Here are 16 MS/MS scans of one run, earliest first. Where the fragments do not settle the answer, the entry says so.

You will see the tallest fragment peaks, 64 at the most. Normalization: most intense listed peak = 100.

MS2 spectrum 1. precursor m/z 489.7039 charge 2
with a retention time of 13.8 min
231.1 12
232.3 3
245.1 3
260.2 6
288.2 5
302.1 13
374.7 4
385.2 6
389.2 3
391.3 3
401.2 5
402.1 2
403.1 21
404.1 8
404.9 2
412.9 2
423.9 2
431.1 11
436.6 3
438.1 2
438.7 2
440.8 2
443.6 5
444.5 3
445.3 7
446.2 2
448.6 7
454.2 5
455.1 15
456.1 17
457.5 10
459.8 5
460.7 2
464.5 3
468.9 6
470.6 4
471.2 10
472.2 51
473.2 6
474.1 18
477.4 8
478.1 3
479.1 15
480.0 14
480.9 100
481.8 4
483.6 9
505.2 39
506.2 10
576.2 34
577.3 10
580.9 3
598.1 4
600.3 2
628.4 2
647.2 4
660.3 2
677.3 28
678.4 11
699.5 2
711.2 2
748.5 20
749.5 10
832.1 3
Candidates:
* DDATAGN[+0.9840]GEK 90%
Molecular formula: C37H59N11O20
Precursor error: -0.5 ppm
Taxon: Eubacterium limosum
Observed mass: 977.393 Da
Fragment assignments: 231.1 (b2) | 302.1 (b3) | 385.2 (b4-H2O) | 403.1 (b4) | 404.1 (b4 M+1) | 431.1 (y4-NH3) | 456.1 (b5-H2O) | 474.1 (b5) | 480.9 (parent-H2O++) | 505.2 (y5) | 506.2 (y5 M+1) | 576.2 (y6) | 577.3 (y6 M+1) | 660.3 (y7-NH3) | 677.3 (y7) | 678.4 (y7 M+1) | 748.5 (y8) | 749.5 (y8 M+1)

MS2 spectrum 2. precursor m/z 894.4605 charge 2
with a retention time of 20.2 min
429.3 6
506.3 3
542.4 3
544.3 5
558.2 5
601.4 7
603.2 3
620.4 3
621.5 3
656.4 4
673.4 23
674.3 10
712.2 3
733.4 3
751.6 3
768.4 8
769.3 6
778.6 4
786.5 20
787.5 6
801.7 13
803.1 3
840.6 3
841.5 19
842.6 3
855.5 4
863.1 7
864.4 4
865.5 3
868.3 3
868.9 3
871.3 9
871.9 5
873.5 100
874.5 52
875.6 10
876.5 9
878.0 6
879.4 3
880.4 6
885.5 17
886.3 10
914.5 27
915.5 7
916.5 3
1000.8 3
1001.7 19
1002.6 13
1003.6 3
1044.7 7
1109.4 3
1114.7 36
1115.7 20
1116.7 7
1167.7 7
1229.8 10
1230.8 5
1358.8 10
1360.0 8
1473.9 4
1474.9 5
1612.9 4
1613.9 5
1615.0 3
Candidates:
* ANKDEDLKPGVNTMVR as its M+1 isotope 99%
Molecular formula: C74H127N23O26S
Taxon: Eubacterium limosum
Observed mass: 1786.906 Da (M+1 peak)
Fragment assignments: 429.3 (b4) | 506.3 (y4) | 620.4 (y5) | 656.4 (b6-NH3) | 673.4 (b6) | 674.3 (b6 M+1) | 768.4 (b7-H2O) | 786.5 (b7) | 787.5 (b7 M+1) | 801.7 (y14++) | 855.5 (y8-H2O) | 873.5 (y8) | 874.5 (y8 M+1) | 914.5 (b8) | 915.5 (b8 M+1) | 1001.7 (y9) | 1002.6 (y9 M+1) | 1114.7 (y10) | 1115.7 (y10 M+1) | 1167.7 (b11) | 1229.8 (y11) | 1230.8 (y11 M+1) | 1358.8 (y12) | 1360.0 (y12 M+1) | 1473.9 (y13) | 1612.9 (b15)

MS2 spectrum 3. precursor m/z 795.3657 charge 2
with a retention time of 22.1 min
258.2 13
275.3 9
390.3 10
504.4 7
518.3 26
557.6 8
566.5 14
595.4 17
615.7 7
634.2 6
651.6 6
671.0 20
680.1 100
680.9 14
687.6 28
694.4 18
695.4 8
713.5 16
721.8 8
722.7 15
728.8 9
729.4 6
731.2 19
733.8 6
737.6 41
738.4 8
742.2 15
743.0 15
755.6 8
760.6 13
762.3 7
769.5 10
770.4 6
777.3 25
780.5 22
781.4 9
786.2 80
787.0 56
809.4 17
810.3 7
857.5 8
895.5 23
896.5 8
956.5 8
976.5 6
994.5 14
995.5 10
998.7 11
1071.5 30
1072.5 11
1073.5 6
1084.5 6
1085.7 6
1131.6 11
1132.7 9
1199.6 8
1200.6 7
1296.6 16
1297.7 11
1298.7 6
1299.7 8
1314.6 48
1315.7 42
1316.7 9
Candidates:
* DDGGLHVDFDKDQK as its M+1 isotope 99%
Molecular formula: C67H101N19O26
Taxon: Eubacterium limosum
Observed mass: 1588.717 Da (M+1 peak)
Fragment assignments: 258.2 (y2-NH3) | 275.3 (y2) | 390.3 (y3) | 518.3 (y4) | 566.5 (y9++) | 595.4 (b6) | 651.6 (y11++) | 671.0 (y12-H2O++) | 680.1 (y12++) | 694.4 (b7) | 695.4 (b7 M+1) | 737.6 (y13++) | 780.5 (y6) | 781.4 (y6 M+1) | 786.2 (parent-H2O++) | 809.4 (b8) | 810.3 (b8 M+1) | 895.5 (y7) | 896.5 (y7 M+1) | 956.5 (b9) | 976.5 (y8-H2O) | 994.5 (y8) | 995.5 (y8 M+1) | 1071.5 (b10) | 1072.5 (b10 M+1) | 1131.6 (y9) | 1132.7 (y9 M+1) | 1199.6 (b11) | 1200.6 (b11 M+1) | 1296.6 (b12-H2O) | 1297.7 (b12-H2O M+1) | 1314.6 (b12) | 1315.7 (b12 M+1)

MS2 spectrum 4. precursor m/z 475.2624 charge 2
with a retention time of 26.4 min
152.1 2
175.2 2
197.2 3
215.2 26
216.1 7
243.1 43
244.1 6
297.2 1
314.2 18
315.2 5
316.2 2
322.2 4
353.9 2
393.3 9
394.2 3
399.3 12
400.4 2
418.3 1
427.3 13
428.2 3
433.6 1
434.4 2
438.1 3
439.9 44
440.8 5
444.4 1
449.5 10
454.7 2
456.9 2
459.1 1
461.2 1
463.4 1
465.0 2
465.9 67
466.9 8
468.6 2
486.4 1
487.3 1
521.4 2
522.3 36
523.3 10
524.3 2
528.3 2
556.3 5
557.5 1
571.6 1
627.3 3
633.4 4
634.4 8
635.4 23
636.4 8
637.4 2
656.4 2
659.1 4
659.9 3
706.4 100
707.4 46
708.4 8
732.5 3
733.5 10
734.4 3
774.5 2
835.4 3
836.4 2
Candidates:
* LEAIEAFR as its M+1 isotope 99%
Molecular formula: C43H69N11O13
Taxon: Eubacterium limosum
Observed mass: 948.510 Da (M+1 peak)
Fragment assignments: 175.2 (y1) | 215.2 (a2) | 243.1 (b2) | 314.2 (b3) | 322.2 (y2) | 353.9 (y6++) | 393.3 (y3) | 394.2 (y3 M+1) | 399.3 (a4) | 427.3 (b4) | 428.2 (b4 M+1) | 465.9 (parent-H2O++) | 522.3 (y4) | 523.3 (y4 M+1) | 556.3 (b5) | 557.5 (b5 M+1) | 627.3 (b6) | 635.4 (y5) | 636.4 (y5 M+1) | 706.4 (y6) | 707.4 (y6 M+1) | 774.5 (b7) | 835.4 (y7) | 836.4 (y7 M+1)

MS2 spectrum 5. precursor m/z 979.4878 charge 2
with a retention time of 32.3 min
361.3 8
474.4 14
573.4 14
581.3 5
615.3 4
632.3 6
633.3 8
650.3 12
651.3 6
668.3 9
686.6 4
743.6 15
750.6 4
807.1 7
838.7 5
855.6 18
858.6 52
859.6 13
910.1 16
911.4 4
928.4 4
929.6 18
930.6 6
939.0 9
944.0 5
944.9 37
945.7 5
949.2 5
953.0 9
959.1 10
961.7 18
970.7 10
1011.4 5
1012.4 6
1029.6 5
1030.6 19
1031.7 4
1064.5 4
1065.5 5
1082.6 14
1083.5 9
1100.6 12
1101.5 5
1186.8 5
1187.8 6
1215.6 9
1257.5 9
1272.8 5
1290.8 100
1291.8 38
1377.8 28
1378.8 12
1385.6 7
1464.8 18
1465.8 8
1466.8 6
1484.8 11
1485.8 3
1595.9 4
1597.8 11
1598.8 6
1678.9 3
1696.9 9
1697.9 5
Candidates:
* TFNMSSPYTAN[+0.9840]GIVIVSR 99%
Molecular formula: C86H136N22O28S
Precursor error: -0.2 ppm
Taxon: Eubacterium limosum
Observed mass: 1956.961 Da
Fragment assignments: 361.3 (y3) | 474.4 (y4) | 573.4 (y5) | 581.3 (b5) | 650.3 (b6-H2O) | 668.3 (b6) | 686.6 (y6) | 743.6 (y7) | 855.6 (y16++) | 858.6 (y8) | 859.6 (y8 M+1) | 911.4 (b8-NH3) | 928.4 (b8) | 929.6 (y9) | 930.6 (y9 M+1) | 970.7 (parent-H2O++) | 1011.4 (b9-H2O) | 1012.4 (b9-NH3) | 1029.6 (b9) | 1030.6 (y10) | 1031.7 (y10 M+1) | 1082.6 (b10-H2O) | 1100.6 (b10) | 1101.5 (b10 M+1) | 1215.6 (b11) | 1272.8 (y12-H2O) | 1290.8 (y12) | 1291.8 (y12 M+1) | 1377.8 (y13) | 1378.8 (y13 M+1) | 1385.6 (b13) | 1464.8 (y14) | 1465.8 (y14 M+1) | 1484.8 (b14) | 1485.8 (b14 M+1) | 1595.9 (y15) | 1597.8 (b15) | 1598.8 (b15 M+1) | 1678.9 (b16-H2O) | 1696.9 (b16) | 1697.9 (b16 M+1)

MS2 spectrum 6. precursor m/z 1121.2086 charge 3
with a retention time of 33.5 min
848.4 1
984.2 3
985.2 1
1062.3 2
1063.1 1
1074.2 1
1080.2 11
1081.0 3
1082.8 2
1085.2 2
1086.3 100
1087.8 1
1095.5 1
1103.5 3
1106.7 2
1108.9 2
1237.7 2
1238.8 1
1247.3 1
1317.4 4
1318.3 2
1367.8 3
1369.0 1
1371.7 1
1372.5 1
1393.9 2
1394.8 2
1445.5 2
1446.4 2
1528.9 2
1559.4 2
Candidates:
* DKGGIFYSMGVTQHATGTDGVMSTANLAMITGK as its M+2 isotope 55%
Observed mass: 3360.604 Da (M+2 peak)
Fragment assignments: 984.2 (b19++) | 1103.5 (y22++) | 1237.7 (y12) | 1238.8 (y12 M+1) | 1367.8 (b13-NH3) | 1393.9 (y14) | 1394.8 (y14 M+1)

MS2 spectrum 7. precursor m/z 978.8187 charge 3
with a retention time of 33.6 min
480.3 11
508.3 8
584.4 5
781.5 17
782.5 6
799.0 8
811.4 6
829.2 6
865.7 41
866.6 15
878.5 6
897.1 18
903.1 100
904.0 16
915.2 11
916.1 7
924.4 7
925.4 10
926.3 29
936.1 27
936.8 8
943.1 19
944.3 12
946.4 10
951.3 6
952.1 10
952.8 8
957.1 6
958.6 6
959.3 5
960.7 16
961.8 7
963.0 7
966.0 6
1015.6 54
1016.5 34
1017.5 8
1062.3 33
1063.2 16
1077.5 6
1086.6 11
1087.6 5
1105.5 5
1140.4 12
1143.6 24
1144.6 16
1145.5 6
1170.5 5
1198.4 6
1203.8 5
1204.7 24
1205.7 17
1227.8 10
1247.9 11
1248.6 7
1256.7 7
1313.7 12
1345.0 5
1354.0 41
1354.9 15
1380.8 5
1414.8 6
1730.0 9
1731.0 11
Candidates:
* KVPDTNGVYMVPAFTGLGAPHWDAYAR as its M+1 isotope 95%
Molecular formula: C135H197N35O37S
Taxon: Eubacterium limosum
Observed mass: 2933.434 Da (M+1 peak)
Fragment assignments: 480.3 (y4) | 508.3 (y8++) | 781.5 (y6 or y14++) | 811.4 (b8) | 865.7 (y16++) | 897.1 (b25+++ or y25-H2O+++) | 903.1 (y25+++) | 915.2 (y17++) | 924.4 (b18++) | 936.1 (y26+++) | 1015.6 (y8) | 1016.5 (y8 M+1) | 1062.3 (y19++) | 1086.6 (y9) | 1105.5 (b10) | 1140.4 (y21++) | 1143.6 (y10) | 1144.6 (y10 M+1) | 1204.7 (b11) | 1205.7 (b11 M+1) | 1227.8 (b23++) | 1247.9 (y23++) | 1256.7 (y11) | 1313.7 (y12) | 1354.0 (y25++) | 1414.8 (y13) | 1730.0 (y16) | 1731.0 (y16 M+1)

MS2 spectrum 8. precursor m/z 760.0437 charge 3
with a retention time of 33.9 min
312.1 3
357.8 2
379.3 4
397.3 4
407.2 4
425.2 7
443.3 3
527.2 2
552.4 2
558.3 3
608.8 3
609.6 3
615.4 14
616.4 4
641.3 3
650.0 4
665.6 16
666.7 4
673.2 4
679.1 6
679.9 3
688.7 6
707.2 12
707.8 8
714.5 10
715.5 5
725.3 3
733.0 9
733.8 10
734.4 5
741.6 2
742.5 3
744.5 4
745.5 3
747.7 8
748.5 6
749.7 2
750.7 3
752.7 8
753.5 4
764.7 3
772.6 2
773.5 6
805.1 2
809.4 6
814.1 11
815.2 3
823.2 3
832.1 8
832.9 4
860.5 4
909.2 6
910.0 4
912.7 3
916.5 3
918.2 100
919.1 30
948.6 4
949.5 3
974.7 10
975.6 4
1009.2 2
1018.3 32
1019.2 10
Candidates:
* ELSIN[+0.9840]GFSVLYHTTVGDNPGR as its M+1 isotope 90%
Molecular formula: C100H153N27O34
Taxon: Eubacterium limosum
Observed mass: 2277.109 Da (M+1 peak)
Fragment assignments: 615.4 (y6 or b6) | 665.6 (y12++) | 714.5 (y7) | 715.5 (y7 M+1) | 832.1 (y15++ or b15++) | 916.5 (y9) | 918.2 (y17++ or b17++) | 948.6 (b9) | 974.7 (y18++) | 1018.3 (y19++)

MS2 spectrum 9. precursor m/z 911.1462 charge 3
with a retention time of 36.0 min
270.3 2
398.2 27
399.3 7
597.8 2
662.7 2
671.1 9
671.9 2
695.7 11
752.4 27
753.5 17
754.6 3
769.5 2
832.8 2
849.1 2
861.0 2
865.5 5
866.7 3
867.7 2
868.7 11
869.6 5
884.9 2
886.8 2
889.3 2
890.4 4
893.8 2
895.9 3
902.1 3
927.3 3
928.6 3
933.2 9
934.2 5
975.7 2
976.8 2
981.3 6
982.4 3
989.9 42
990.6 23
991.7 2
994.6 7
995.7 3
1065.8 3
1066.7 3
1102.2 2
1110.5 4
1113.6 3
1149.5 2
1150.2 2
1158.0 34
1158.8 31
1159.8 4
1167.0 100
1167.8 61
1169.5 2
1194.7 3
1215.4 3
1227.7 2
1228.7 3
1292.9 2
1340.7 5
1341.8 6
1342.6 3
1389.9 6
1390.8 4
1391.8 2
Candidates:
* NYNHWVIWNLPVQAEIPGSIPPGK as its M+2 isotope 98%
Molecular formula: C129H189N33O33
Observed mass: 2730.417 Da (M+2 peak)
Fragment assignments: 398.2 (y4) | 399.3 (y4 M+1) | 671.1 (b10++) | 695.7 (y14++) | 752.4 (y8) | 753.5 (y8 M+1) | 865.5 (y9) | 866.7 (y9 M+1) | 868.7 (b14++) | 902.1 (y17++) | 927.3 (b7) | 933.2 (b15++) | 989.9 (b16++) | 994.6 (y10) | 995.7 (y10 M+1) | 1113.6 (b8) | 1158.0 (b20-H2O++ or b20-NH3++) | 1167.0 (b20++) | 1340.7 (b10) | 1389.9 (y14) | 1390.8 (y14 M+1)

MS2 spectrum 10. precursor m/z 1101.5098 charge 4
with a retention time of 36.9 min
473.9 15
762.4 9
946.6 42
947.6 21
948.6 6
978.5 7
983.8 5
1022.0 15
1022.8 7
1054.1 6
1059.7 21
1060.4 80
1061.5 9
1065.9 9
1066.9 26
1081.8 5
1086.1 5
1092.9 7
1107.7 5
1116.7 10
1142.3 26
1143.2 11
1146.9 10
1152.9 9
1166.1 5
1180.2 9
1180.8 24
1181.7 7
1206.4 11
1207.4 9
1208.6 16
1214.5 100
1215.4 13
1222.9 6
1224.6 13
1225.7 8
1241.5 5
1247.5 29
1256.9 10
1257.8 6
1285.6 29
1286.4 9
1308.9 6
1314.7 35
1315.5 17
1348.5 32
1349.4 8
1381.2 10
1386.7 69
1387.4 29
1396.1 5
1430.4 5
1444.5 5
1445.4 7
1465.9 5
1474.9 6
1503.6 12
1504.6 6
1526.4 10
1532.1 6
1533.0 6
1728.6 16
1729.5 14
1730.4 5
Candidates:
* LMDTSDVTDFVNN[+0.9840]SAYDTPDLDKTKEDFYLPQVAMC[+57.0215]LK as its M+2 isotope 45%
* LMDTSDVTDFVN[+0.9840]NSAYDTPDLDKTKEDFYLPQVAMC[+57.0215]LK as its M+2 isotope 25%
* LMDTSDVTDFVNNSAYDTPDLDKTKEDFYLPQ[+0.9840]VAMC[+57.0215]LK as its M+2 isotope 15%
Taxon: Eubacterium limosum
Observed mass: 4402.010 Da (M+2 peak)
Fragment assignments (first sequence): 473.9 (y8++) | 762.4 (b7) | 946.6 (y8) | 947.6 (y8 M+1) | 978.5 (b9) | 983.8 (y25+++) | 1022.0 (y26+++) | 1059.7 (y9) | 1142.3 (y29+++) | 1152.9 (b30+++) | 1206.4 (y20++) | 1222.9 (y10) | 1224.6 (b11) | 1225.7 (b11 M+1) | 1256.9 (y21++) | 1285.6 (y33+++) | 1348.5 (y35+++) | 1386.7 (y36+++ or y23-H2O++) | 1396.1 (y23++) | 1430.4 (y37+++) | 1465.9 (y25-H2O++) | 1474.9 (y25++) | 1728.6 (b30++)

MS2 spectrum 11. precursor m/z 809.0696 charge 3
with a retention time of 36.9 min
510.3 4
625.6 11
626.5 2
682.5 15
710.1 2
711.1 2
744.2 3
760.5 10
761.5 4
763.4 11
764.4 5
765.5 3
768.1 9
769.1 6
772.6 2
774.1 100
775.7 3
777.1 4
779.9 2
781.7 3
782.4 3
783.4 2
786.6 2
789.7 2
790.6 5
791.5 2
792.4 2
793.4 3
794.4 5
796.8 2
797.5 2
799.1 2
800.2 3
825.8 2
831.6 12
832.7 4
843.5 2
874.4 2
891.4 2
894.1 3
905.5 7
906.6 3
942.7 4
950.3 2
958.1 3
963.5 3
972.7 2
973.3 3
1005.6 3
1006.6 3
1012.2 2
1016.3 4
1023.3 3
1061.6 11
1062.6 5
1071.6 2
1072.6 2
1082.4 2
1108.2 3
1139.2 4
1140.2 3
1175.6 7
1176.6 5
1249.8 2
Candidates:
* AC[+57.0215]GLGGYLLGVNPFNQPGVEAYK as its M+1 isotope 75%
* AC[+57.0215]GLGGYLLGVN[+0.9840]PFNQPGVEAYK 5%
Either deamidation, or the instrument picked a heavier isotope.
Observed mass: 2424.187 Da (M+1 peak)
Fragment assignments (first sequence): 510.3 (y4) | 625.6 (y11++) | 682.5 (y12++) | 760.5 (y14++) | 763.4 (y7) | 831.6 (b16++) | 891.4 (y8) | 905.5 (b9) | 906.6 (b9 M+1) | 958.1 (b19++) | 1005.6 (y9) | 1061.6 (b11) | 1062.6 (b11 M+1) | 1175.6 (b12) | 1176.6 (b12 M+1)

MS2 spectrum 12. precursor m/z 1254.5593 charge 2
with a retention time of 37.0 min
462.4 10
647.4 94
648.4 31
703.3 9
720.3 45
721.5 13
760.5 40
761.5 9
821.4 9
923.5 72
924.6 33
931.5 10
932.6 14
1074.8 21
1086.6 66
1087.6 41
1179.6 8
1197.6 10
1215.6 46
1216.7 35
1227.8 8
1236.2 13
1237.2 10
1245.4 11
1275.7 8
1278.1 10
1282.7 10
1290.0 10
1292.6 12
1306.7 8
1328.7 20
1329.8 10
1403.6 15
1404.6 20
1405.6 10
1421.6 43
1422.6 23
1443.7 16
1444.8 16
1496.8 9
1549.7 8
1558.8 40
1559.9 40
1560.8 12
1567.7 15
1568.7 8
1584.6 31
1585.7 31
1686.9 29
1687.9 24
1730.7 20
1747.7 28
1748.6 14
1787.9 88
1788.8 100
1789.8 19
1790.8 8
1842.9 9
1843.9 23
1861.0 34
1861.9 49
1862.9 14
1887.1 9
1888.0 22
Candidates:
* DEDFNVTQDDLEYYIGQSVEK as its M+1 isotope 90%
Molecular formula: C109H159N25O43
Observed mass: 2507.104 Da (M+1 peak)
Fragment assignments: 462.4 (y4) | 647.4 (y6) | 648.4 (y6 M+1) | 703.3 (b6-NH3) | 720.3 (b6) | 760.5 (y7) | 761.5 (y7 M+1) | 821.4 (b7) | 923.5 (y8) | 924.6 (y8 M+1) | 931.5 (b8-H2O) | 1074.8 (y18++) | 1086.6 (y9) | 1087.6 (y9 M+1) | 1179.6 (b10) | 1197.6 (y10-H2O) | 1215.6 (y10) | 1216.7 (y10 M+1) | 1292.6 (b11) | 1328.7 (y11) | 1329.8 (y11 M+1) | 1403.6 (b12-H2O) | 1404.6 (b12-NH3) | 1405.6 (b12-NH3 M+1) | 1421.6 (b12) | 1422.6 (b12 M+1) | 1443.7 (y12) | 1444.8 (y12 M+1) | 1558.8 (y13) | 1559.9 (y13 M+1) | 1567.7 (b13-NH3) | 1568.7 (b13-NH3 M+1) | 1584.6 (b13) | 1585.7 (b13 M+1) | 1686.9 (y14) | 1687.9 (y14 M+1) | 1730.7 (b14-NH3) | 1747.7 (b14) | 1748.6 (b14 M+1) | 1787.9 (y15) | 1788.8 (y15 M+1) | 1842.9 (b15-H2O) | 1843.9 (b15-NH3) | 1861.0 (b15) | 1887.1 (y16)

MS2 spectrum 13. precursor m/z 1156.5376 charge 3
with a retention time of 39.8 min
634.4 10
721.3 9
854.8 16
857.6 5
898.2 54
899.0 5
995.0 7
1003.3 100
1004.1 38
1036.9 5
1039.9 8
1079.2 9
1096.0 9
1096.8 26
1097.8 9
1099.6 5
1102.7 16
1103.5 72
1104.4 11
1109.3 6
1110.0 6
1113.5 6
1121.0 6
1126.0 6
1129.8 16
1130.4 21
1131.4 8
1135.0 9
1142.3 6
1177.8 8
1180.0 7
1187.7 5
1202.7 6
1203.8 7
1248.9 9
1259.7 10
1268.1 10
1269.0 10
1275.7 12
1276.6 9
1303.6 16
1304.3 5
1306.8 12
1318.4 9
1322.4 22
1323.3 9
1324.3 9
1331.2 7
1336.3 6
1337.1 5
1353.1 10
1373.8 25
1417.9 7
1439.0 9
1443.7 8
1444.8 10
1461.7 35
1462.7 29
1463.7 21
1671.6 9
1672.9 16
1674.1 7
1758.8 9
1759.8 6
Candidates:
* ASDFIQTGEYYWPISPDN[+0.9840]SQAFNISSPFAGR as its M+1 isotope 40%
* ASDFIQTGEYYWPISPDNSQAFN[+0.9840]ISSPFAGR as its M+1 isotope 40%
* ASDFIQTGEYYWPISPDNSQ[+0.9840]AFNISSPFAGR as its M+1 isotope 10%
Observed mass: 3466.591 Da (M+1 peak)
Fragment assignments (first sequence): 634.4 (y6) | 721.3 (y7) | 854.8 (y16++) | 898.2 (y17++) | 1003.3 (y19++) | 1096.8 (y20++) | 1259.7 (y22++) | 1275.7 (b11) | 1276.6 (b11 M+1) | 1353.1 (y24++) | 1373.8 (b24++) | 1443.7 (b12-H2O) | 1444.8 (b12-NH3) | 1461.7 (b12) | 1462.7 (b12 M+1) | 1671.6 (b14) | 1758.8 (b15) | 1759.8 (b15 M+1)

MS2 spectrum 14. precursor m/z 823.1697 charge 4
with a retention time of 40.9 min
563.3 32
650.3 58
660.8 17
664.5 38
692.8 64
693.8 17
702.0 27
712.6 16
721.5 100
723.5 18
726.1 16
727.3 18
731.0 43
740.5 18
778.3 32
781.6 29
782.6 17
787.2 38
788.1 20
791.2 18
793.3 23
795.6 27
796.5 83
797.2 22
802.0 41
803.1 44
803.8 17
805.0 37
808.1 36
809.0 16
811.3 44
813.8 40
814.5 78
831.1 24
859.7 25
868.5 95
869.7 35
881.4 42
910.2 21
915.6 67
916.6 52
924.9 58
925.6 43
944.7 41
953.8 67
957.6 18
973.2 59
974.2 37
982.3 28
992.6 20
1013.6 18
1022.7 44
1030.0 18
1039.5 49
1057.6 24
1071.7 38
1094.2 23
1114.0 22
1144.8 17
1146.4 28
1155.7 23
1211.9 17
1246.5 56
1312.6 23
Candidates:
* KIETLPIPVIAAVN[+0.9840]GFALGGGC[+57.0215]ELSMSC[+57.0215]DIR 60%
Observed mass: 3288.650 Da
Fragment assignments: 563.3 (y4) | 650.3 (y5) | 731.0 (b14++) | 781.6 (y6) | 782.6 (y6 M+1) | 795.6 (b7) | 813.8 (y15++) | 859.7 (b17-H2O++) | 868.5 (y7 or b17++) | 915.6 (y17++) | 953.8 (b19++) | 973.2 (y18++) | 982.3 (b20++) | 1013.6 (y19-H2O++) | 1022.7 (y19++) | 1146.4 (b23-H2O++) | 1211.9 (b24++)

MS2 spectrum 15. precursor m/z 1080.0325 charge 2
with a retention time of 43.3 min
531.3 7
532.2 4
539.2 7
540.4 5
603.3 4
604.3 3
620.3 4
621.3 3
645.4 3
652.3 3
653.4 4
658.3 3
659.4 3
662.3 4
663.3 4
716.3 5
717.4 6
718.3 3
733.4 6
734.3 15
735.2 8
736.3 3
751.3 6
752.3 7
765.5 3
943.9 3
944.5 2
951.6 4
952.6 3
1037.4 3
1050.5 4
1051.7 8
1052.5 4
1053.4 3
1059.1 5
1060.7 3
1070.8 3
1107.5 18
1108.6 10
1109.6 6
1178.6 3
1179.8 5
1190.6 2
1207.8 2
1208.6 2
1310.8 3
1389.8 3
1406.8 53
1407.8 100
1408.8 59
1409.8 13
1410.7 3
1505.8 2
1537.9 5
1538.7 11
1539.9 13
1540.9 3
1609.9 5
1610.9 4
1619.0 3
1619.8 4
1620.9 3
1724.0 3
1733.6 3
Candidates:
* ASIYN[+0.9840]AMPMAGVDALINFMK as its M+1 isotope 65%
* ASIYNAMPMAGVDALIDFMK as its M+1 isotope 20%
* ASIYNAMPMAGVDALIN[+0.9840]FMK as its M+1 isotope 5%
Observed mass: 2158.050 Da (M+1 peak)
Fragment assignments (first sequence): 539.2 (y4) | 603.3 (b6-H2O) | 652.3 (y5) | 734.3 (b7-H2O) | 752.3 (b7) | 765.5 (y6) | 951.6 (y8) | 1050.5 (y9) | 1051.7 (b10) | 1052.5 (b10 M+1) | 1107.5 (y10) | 1178.6 (y11) | 1190.6 (b12-NH3) | 1207.8 (b12) | 1406.8 (y13) | 1537.9 (y14) | 1619.8 (b16) | 1620.9 (b16 M+1)

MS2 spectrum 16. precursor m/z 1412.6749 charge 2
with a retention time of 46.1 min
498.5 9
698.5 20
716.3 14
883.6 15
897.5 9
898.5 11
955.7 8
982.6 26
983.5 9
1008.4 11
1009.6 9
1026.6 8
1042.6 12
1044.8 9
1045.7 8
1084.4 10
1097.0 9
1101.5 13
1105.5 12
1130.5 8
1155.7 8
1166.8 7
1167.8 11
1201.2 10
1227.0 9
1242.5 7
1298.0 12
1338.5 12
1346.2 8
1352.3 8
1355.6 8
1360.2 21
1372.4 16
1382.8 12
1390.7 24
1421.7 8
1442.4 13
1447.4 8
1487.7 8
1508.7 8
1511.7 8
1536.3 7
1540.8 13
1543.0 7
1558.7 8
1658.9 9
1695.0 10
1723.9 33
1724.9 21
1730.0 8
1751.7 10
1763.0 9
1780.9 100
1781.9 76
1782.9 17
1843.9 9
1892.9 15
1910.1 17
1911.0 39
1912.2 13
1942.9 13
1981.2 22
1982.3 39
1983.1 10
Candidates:
* N[+0.9840]GETITVQAEGPDEDTAIVELEAFFK 60%
* NGETITVQ[+0.9840]AEGPDEDTAIVELEAFFK 5%
The site of the modification is ambiguous.
Observed mass: 2823.335 Da
Fragment assignments (first sequence): 698.5 (b7-H2O) | 716.3 (b7) | 883.6 (y7) | 897.5 (b9-H2O) | 898.5 (b9-NH3) | 955.7 (y17++) | 982.6 (y8) | 983.5 (y8 M+1) | 1026.6 (b10-H2O) | 1044.8 (b10) | 1045.7 (b10 M+1) | 1084.4 (b11-NH3) | 1101.5 (b11) | 1166.8 (y10) | 1355.6 (y25++) | 1382.8 (y12) | 1442.4 (b14) | 1511.7 (y13) | 1540.8 (b15-NH3) | 1658.9 (b16) | 1723.9 (y15) | 1724.9 (y15 M+1) | 1730.0 (b17) | 1763.0 (y16-H2O) | 1780.9 (y16) | 1781.9 (y16 M+1) | 1892.9 (y17-NH3) | 1910.1 (y17) | 1981.2 (y18)

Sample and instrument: Source organism: Eubacterium limosum. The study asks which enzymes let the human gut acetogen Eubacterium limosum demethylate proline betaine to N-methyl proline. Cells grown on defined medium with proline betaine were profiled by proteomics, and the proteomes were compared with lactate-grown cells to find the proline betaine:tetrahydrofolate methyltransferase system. The sample: strain: ATCC 8486; material: cells; medium: defined medium with 50 mM proline betaine; treatment: growth substrate proline betaine. Proteins were digested with trypsin. Spectrometer: Orbitrap Fusion. MS2 resolution: low (0.5 m/z tolerance).